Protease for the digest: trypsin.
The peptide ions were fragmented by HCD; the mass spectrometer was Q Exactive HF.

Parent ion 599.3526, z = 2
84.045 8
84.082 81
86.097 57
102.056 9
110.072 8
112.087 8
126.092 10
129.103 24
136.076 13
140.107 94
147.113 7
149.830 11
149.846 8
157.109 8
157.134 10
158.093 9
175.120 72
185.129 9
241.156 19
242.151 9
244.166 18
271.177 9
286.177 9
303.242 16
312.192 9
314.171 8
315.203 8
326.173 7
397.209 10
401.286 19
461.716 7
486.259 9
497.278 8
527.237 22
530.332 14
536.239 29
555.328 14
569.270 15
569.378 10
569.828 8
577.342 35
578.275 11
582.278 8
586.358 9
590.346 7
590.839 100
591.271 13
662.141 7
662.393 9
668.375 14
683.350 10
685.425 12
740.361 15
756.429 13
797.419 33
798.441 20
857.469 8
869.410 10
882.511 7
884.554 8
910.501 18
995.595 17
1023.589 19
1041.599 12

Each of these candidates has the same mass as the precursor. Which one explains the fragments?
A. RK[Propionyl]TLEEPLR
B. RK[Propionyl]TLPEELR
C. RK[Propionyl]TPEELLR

Pick C, RK[Propionyl]TPEELLR.

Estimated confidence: very likely
Fragment assignments:
84.045  E-H2O immonium
86.097  L/I immonium
102.056  E immonium
112.087  R-NH3 immonium
157.109  y(1)-H2O
158.093  y(1)-NH3
175.120  y(1)
271.177  y(2)-NH3
401.286  y(3)
530.332  y(4)
590.346  p-H2O^2
590.839  p-NH3^2
668.375  b(5)
756.429  y(6)
797.419  b(6)
857.469  y(7)
882.511  a(7)
910.501  b(7)
995.595  a(8)
1023.589  b(8)
1041.599  y(8)